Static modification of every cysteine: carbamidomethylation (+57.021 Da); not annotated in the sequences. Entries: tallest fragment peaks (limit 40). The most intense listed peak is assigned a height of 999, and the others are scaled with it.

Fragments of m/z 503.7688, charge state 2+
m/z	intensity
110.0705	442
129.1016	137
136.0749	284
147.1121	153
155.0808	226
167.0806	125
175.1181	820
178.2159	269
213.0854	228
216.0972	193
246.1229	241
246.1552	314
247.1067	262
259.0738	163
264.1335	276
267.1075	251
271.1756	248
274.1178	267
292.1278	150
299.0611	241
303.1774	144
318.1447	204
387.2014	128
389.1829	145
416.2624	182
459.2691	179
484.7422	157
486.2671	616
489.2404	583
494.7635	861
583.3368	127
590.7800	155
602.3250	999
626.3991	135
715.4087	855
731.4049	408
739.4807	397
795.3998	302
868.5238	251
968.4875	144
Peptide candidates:
1. QYILNEAR [very high, 99%]
Modified residues: none
Monoisotopic mass: 1005.5243 Da
Precursor mass error: -1.3 ppm
From protein: LYR motif-containing protein 1 (LYRM1, O43325)
Order not fixed by the main ion series: Q1-Y2, N5-E6
Ion assignments:
imm. Y 136.0749
y1 175.1181
y2 246.1552
a2 264.1335
b2-H2O 274.1178
b2 292.1278
b3-H2O 387.2014
y4 489.2404
p-H2O 2+ 494.7635
y5 602.3250
y6 715.4087

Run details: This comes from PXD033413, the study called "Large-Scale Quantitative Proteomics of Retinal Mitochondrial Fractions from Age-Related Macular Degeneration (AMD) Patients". The sample was taken from Homo sapiens. Sample conditions: material: retinal pigment epithelium, organelle-enriched fraction; clinical group: early AMD (Minnesota Grading System stage 2). Proteins were subjected to digestion with trypsin. The instrument was Orbitrap Fusion Lumos.